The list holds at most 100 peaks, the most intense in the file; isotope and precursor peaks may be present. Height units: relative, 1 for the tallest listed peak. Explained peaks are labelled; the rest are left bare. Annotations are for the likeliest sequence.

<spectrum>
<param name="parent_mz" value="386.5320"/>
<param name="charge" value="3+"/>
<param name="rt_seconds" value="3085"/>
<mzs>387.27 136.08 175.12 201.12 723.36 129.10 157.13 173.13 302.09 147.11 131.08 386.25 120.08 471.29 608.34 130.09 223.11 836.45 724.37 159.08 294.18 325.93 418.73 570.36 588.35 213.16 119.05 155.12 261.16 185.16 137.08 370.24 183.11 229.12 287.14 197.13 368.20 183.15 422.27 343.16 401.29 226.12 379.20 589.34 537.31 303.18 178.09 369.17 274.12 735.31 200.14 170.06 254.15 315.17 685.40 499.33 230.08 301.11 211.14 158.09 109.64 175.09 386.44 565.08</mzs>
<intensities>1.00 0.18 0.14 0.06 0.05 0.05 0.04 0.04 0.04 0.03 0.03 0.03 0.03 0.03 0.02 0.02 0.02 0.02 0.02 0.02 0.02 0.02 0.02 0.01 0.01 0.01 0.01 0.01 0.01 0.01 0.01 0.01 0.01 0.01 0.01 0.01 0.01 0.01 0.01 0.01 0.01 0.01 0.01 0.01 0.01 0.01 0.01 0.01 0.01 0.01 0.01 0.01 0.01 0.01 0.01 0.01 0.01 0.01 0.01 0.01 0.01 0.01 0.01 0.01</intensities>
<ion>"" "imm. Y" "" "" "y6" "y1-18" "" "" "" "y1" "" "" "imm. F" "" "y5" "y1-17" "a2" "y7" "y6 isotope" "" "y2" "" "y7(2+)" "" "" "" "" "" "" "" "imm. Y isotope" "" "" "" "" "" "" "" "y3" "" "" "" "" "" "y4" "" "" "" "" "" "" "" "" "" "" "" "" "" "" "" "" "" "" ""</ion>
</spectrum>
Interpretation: YSALDADKFK, probability 0.99
Modifications: none | Elemental formula: C53H80N12O17 | Theoretical neutral mass: 1156.5764 Da | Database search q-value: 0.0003 | Protein match: Oxidoreductase (BSQ49_00865, A0A3Q8CJH6) | Taxon: Liquorilactobacillus hordei | Neutral mass: 1156.574 Da | Order taken from the database: Y1-A3

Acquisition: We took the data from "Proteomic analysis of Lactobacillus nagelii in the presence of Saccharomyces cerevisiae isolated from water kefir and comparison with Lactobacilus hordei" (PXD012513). Experimental condition: organism: Liquorilactobacillus hordei; strain: TMW 1.1822; material: whole culture cells; treatment: none (single culture); time: 10 hour; medium: water kefir medium. Digest: trypsin. Instrument used: Q Exactive HF. Fragmentation used: HCD.